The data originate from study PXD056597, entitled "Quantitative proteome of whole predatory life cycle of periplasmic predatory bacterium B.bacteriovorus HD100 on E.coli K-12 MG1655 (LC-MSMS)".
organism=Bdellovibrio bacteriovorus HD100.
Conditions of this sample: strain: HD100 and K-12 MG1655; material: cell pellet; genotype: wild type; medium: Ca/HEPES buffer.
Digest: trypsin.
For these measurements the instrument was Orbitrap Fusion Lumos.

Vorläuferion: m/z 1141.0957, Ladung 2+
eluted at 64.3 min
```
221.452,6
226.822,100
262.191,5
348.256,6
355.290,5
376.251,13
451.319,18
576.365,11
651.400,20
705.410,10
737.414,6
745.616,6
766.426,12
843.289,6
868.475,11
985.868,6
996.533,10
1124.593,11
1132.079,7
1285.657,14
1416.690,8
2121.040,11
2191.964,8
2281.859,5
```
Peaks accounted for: y1 +K[+304.2071] at 451.319 | y3 +AE at 651.400 | y4 +D at 766.426 | y9 at 1285.657 | b1 +[+304.2071]-A at 376.251 | b3 +LS at 576.365 | b4 +E at 705.410 | b5 +Y at 868.475 | b6 +Q at 996.533 | b8 +GA at 1124.593 | b10 +YE at 1416.690 | a1 at 348.256 | precursor-H2O²⁺ at 1132.079
Sequences that fit:
  [+304.2071]-ALSEYQGAYEVDAEK[+304.2071] (confidence 50%)
  [+304.2071]-AISEYQGAYEVDAEK[+304.2071] (confidence 50%)
I/L variants: identical fragment masses.
Measured neutral mass: 2280.177 Da